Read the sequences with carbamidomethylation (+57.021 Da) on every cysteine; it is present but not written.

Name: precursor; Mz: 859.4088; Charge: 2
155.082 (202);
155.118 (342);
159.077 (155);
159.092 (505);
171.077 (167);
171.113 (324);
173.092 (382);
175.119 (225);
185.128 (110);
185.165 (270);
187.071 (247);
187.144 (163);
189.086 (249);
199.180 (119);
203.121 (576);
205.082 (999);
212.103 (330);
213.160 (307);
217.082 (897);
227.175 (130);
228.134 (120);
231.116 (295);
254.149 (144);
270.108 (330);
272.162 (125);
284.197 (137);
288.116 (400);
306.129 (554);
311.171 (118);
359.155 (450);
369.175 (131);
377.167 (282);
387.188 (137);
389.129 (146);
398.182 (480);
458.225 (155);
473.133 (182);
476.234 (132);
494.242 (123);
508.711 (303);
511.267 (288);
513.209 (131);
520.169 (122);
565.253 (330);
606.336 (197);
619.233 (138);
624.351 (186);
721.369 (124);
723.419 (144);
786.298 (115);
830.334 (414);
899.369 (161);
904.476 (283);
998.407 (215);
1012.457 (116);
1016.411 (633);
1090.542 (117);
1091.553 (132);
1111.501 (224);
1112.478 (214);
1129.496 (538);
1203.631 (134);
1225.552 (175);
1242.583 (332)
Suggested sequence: VMGTDDPNWLLVATDA (0.99)
Calculated mass: 1716.8029 Da; Precursor error: +0.1 ppm; Backbone bonds with an ion: 9 of 15; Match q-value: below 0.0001; Stretches of unproven order: V1-M2, G3-D6, P7-N8, D15-A16
Fragment ions: 205.082 -> y2; 306.129 -> y3; 377.167 -> y4; 476.234 -> y5; 231.116 -> b2; 619.233 -> b6; 830.334 -> b8; 1016.411 -> b9; 1129.496 -> b10; 1242.583 -> b11; 187.071 -> y2-H2O; 288.116 -> y3-H2O; 359.155 -> y4-H2O; 458.225 -> y5-H2O; 998.407 -> b9-H2O; 1112.478 -> b10-NH3; 1225.552 -> b11-NH3; 203.121 -> a2; 155.082 -> internal-AT-H2O; 159.077 -> internal-GT; 171.113 -> internal-VA; 173.092 -> internal-AT; 185.165 -> internal-LV-CO; 189.086 -> internal-TD-CO; 199.180 -> internal-LL-CO; 212.103 -> internal-PN; 213.160 -> internal-LV; 217.082 -> internal-TD; 227.175 -> internal-LL; 254.149 -> internal-VAT-H2O; 272.162 -> internal-VAT; 284.197 -> internal-LVA; 387.188 -> internal-VATD; 389.129 -> internal-GTDD; 398.182 -> internal-PNW; 511.267 -> internal-PNWL; 513.209 -> internal-DPNW; 624.351 -> internal-PNWLL; 723.419 -> internal-PNWLLV; 159.092 -> imm(W)

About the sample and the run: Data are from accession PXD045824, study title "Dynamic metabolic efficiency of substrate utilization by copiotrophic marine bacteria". The study's record names Alteromonas macleodii and Ruegeria pomeroyi DSS-3. Sample details: strain: DSS-3; material: cells; medium: glucose + acetate. The proteins had been digested by trypsin. The instrument in this experiment was Orbitrap Fusion.